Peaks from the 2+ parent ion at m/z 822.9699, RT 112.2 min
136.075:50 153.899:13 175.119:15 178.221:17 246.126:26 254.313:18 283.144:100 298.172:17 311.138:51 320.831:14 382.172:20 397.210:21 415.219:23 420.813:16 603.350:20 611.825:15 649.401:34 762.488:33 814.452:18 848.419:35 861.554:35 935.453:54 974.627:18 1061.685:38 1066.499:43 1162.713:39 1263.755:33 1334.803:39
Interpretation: YFATTSIVLFLNKK
Estimated confidence: 0.99
Not ruled out: none
PTMs: none
Formula: C80H125N17O20
Error: -2.1 ppm
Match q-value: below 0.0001
Protein: Guanine nucleotide-binding protein G(t) subunit alpha-1 (GNAT1, P11488)
Residues: 254-267
Protein's organism: Homo sapiens
Measured neutral mass: 1643.925 Da
Ions assigned: [(136.075, "immonium Y"), (283.144, "a2"), (311.138, "b2"), (382.172, "b3"), (649.401, "y5"), (762.488, "y6"), (814.452, "parent-NH3²⁺"), (861.554, "y7"), (974.627, "y8"), (1061.685, "y9"), (1162.713, "y10"), (1263.755, "y11"), (1334.803, "y12")]

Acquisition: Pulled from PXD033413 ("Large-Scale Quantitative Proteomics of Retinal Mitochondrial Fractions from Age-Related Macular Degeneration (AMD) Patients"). Sample origin: Homo sapiens. Sample conditions: material: retinal pigment epithelium, organelle-enriched fraction; clinical group: early AMD (Minnesota Grading System stage 2). Peptides were generated by digestion with trypsin. Data acquired on Orbitrap Fusion Lumos.